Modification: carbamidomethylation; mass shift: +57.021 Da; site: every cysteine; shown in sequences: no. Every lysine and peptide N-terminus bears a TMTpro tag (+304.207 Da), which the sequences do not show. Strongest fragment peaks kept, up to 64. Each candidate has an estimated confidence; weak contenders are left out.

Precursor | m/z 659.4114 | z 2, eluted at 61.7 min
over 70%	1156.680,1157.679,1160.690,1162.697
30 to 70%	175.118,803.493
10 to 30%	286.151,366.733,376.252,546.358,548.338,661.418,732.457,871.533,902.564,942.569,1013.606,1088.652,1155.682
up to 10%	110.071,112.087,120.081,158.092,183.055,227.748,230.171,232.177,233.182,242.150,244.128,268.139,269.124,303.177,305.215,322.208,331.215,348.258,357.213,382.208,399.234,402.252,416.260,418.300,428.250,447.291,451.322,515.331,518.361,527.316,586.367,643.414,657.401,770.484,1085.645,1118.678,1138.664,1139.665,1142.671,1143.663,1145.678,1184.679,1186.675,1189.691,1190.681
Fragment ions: immonium R-NH3 112.087, y1-NH3 158.092, y1 175.118, internal AAV 242.150, y2-NH3 286.151, y2 303.177, whole tag 305.215, a1 348.258, internal ATLA 357.213, b1 376.252, y3-NH3 399.234, y3 416.260, b2 447.291, y4 515.331, b3 548.338, y5 586.367, b4-H2O 643.414, y6 657.401, b4 661.418, b5 732.457, y7 770.484, b6 803.493, y8 871.533, b7 902.564, y9 942.569
Candidates, best first:
#1 AATLAAVLQR (prob. 99%)
Error: -1.4 ppm | Backbone bonds with an ion: 9 of 9 | Protein match: Hexokinase-2 (HK2, P52789) | Residues: 387-396 | Taxon: Homo sapiens | Residues the ladder does not order: none

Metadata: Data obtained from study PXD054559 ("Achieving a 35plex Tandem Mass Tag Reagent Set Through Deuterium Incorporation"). Taxonomy: Homo sapiens. Experimental condition: material: cells. Protein digestion was performed with trypsin. MS2 fragmentation method: HCD.